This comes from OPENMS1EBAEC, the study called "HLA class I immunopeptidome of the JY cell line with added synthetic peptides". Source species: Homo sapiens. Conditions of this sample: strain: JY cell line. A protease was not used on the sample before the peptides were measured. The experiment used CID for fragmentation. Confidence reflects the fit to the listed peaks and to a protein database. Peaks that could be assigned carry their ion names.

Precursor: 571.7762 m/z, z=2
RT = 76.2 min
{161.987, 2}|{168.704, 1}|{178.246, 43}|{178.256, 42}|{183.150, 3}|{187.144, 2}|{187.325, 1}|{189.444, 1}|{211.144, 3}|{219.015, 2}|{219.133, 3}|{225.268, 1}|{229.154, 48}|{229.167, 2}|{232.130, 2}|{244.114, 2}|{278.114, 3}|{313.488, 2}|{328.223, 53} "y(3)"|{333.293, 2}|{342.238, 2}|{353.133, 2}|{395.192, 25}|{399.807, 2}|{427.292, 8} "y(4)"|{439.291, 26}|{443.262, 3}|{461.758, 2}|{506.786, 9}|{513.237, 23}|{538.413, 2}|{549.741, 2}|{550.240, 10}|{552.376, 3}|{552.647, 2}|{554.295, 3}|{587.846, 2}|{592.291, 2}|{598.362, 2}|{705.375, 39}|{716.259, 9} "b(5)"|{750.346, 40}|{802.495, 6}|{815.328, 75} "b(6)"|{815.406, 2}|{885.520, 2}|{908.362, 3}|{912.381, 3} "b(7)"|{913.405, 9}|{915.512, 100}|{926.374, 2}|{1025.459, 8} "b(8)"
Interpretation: YM[+15.9949]FEEVPIV
Confidence in the match: confident
PTMs: oxidation on M2
Chemical formula: C54H79N9O16S
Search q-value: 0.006
Organism: Homo sapiens